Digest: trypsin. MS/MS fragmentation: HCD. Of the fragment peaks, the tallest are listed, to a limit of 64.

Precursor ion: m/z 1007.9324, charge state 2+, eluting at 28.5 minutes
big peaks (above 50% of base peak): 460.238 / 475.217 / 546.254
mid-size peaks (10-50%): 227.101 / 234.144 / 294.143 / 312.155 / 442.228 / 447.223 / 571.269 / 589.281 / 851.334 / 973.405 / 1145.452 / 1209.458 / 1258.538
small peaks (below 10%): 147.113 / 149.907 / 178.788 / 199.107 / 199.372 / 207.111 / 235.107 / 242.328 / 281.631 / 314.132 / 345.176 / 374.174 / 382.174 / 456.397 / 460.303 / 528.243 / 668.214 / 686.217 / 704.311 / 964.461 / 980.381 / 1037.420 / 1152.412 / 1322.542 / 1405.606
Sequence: (pyro)-QTVYAFLGDGEM(ox)DEPESK (99%)
Mods: cyclisation to pyroglutamate on the N-terminus and oxidation on M12 | Calculated monoisotopic mass: 2013.8514 Da | Precursor neutral mass: 2013.850 Da
Annotation:
147.113,y1 +K
234.144,y2 +S
460.238,y4 +PE
589.281,y5 +E
704.311,y6 +D
851.334,y7 +M(ox)
980.381,y8 +E
1037.420,y9 +G
1209.458,y11 +GD
1322.542,y12 +L
312.155,b3 +(pyro)-QTV
475.217,b4 +Y
546.254,b5 +A
345.176,y3-18
442.228,y4-18
571.269,y5-18
973.405,y9-64
1145.452,y11-64
1258.538,y12-64
1405.606,y13-64
294.143,b3-18
528.243,b5-18
447.223,a4
199.107,int EP-28
207.111,int YA-28
227.101,int EP
235.107,int YA
314.132,int PES
382.174,int YAF